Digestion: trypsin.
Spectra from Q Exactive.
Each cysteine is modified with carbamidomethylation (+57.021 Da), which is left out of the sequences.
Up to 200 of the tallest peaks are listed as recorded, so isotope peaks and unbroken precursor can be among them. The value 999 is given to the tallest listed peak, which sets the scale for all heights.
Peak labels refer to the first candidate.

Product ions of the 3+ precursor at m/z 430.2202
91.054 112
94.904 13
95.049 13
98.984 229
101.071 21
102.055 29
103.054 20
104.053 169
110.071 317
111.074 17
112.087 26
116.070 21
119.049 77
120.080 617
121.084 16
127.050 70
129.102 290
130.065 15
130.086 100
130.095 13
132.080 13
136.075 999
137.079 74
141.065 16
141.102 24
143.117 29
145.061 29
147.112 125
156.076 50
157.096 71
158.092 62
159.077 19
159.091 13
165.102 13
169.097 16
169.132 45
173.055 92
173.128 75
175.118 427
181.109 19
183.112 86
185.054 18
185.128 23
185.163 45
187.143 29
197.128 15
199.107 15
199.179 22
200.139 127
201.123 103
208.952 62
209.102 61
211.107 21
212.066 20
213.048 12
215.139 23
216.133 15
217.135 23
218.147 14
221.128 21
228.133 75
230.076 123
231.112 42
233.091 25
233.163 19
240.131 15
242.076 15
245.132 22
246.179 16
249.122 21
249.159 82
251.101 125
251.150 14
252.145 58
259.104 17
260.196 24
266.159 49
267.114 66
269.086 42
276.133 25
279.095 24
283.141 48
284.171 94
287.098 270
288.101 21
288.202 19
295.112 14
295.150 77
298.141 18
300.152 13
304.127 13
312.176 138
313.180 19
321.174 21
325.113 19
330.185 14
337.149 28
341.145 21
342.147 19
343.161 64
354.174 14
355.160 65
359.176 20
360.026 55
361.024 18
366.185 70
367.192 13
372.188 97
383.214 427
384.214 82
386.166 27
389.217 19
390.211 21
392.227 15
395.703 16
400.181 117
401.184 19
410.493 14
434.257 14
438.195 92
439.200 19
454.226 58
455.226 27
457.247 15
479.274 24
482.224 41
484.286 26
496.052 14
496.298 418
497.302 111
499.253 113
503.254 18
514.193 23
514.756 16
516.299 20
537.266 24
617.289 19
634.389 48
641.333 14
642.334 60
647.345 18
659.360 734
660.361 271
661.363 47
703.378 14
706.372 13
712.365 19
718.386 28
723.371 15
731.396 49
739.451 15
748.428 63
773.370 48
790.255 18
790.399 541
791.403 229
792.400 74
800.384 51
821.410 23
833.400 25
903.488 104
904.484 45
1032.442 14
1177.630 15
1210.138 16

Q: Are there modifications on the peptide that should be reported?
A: Nope.

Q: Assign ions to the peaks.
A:
* 175.118 = y1
* 312.176 = y2
* 383.214 = y3
* 496.298 = y4
* 659.360 = y5
* 330.185 = y5 2+
* 790.399 = y6
* 395.703 = y6 2+
* 903.488 = y7
* 157.096 = b2
* 386.166 = b4
* 499.253 = b5
* 158.092 = y1-NH3
* 295.150 = y2-NH3
* 366.185 = y3-NH3
* 479.274 = y4-NH3
* 642.334 = y5-NH3
* 773.370 = y6-NH3
* 482.224 = b5-NH3
* 129.102 = a2
* 145.061 = int(GD-CO)
* 173.055 = int(GD)
* 181.109 = int(AH-CO)
* 185.128 = int(LA)
* 200.139 = int(NL-CO)
* 209.102 = int(AH)
* 217.135 = int(LM-CO)
* 228.133 = int(NL)
* 230.076 = int(DN)
* 245.132 = int(LM)
* 267.114 = int(MY-CO)
* 287.098 = int(GDN)
* 295.112 = int(MY)
* 343.161 = int(DNL)
* 359.176 = int(NLM)
* 400.181 = int(GDNL)
* 104.053 = imm M
* 110.071 = imm H
* 112.087 = imm R-NH3
* 136.075 = imm Y
* 111.074 = imm H M+1
* 137.079 = imm Y M+1
* 288.101 = int(GDN) M+1
* 313.180 = y2 M+1
* 384.214 = y3 M+1
* 401.184 = int(GDNL) M+1
* 497.302 = y4 M+1
* 660.361 = y5 M+1
* 661.363 = y5 M+2
* 791.403 = y6 M+1
* 792.400 = y6 M+2
* 904.484 = y7 M+1

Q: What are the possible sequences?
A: VGDNLMYLAHR (prob. 99%)

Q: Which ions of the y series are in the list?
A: y1, y2, y3, y4, y5, y6 and y7.

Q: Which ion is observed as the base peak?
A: That peak, m/z 136.075, is imm Y: the immonium ion of tyrosine.